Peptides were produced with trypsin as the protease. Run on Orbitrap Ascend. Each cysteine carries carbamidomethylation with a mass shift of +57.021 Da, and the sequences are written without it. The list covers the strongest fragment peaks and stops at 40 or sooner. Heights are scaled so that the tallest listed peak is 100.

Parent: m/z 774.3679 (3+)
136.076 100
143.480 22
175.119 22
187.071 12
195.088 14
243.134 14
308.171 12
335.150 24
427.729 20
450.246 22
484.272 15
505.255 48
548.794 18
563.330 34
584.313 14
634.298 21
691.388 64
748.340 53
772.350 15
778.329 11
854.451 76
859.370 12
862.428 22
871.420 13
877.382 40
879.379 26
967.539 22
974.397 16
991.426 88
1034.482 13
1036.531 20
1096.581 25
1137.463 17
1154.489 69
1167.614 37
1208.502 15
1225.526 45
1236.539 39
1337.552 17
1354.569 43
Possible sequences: {"GHIAALQYLEAYNENEGLCR": 0.99}
Modifications: only the fixed ones
Molecular formula: C100H153N29O33S
Monoisotopic mass: 2320.0906 Da
Precursor error: -3.8 ppm
Bonds covered: 16 of 19
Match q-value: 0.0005
Order not fixed by the main ion series: G1-H2, G17-L18
Fragment annotation:
immonium Y: 136.08
y1: 175.12
internal EG: 187.07
b2: 195.09
internal LE: 243.13
b3: 308.17
y2: 335.15
b8(2+): 427.73
b5: 450.25
b9(2+): 484.27
y4: 505.26
b10(2+): 548.79
b6: 563.33
b11(2+): 584.31
y5: 634.30
b7: 691.39
y6: 748.34
b8: 854.45
y7-H2O: 859.37
y7: 877.38
b9: 967.54
y8-NH3: 974.40
y8: 991.43
b10: 1096.58
y9-NH3: 1137.46
y9: 1154.49
b11: 1167.61
y10-NH3: 1208.50
y10: 1225.53
y11-NH3: 1337.55
y11: 1354.57